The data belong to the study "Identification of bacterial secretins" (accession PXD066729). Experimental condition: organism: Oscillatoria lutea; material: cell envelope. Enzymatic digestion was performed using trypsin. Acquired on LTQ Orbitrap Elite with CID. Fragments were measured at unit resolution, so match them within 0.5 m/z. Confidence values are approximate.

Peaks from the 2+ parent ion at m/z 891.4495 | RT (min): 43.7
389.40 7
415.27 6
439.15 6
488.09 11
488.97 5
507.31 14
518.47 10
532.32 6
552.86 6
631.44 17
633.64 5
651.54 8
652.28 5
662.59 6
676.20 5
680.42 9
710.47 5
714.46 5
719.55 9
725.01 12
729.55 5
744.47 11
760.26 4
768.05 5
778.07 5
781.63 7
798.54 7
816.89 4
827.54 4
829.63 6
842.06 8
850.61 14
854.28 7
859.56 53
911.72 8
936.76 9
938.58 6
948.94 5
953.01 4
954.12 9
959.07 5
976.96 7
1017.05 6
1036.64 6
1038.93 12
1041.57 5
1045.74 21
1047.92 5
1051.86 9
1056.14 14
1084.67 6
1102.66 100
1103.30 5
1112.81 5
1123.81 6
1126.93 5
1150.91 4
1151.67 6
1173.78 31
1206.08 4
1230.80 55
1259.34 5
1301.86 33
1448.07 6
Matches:
- YGLM[+15.9949]AGAGWDILETLR: confident, 99%
Modified residues: oxidation on M4 | Elemental formula: C80H124N20O24S | Error: +1.5 ppm | Intensity explained: 56% | Bonds covered: 12 of 15 | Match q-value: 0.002 | Measured neutral mass: 1780.884 Da
What each peak is:
389.40: y3
518.47: y4
631.44: y5
651.54: y12²⁺
680.42: b7
719.55: b8-H2O
725.01: y13²⁺
744.47: y6
781.63: y14²⁺
859.56: y7
1045.74: y8
1084.67: y9-H2O
1102.66: y9
1151.67: b11
1173.78: y10
1230.80: y11
1301.86: y12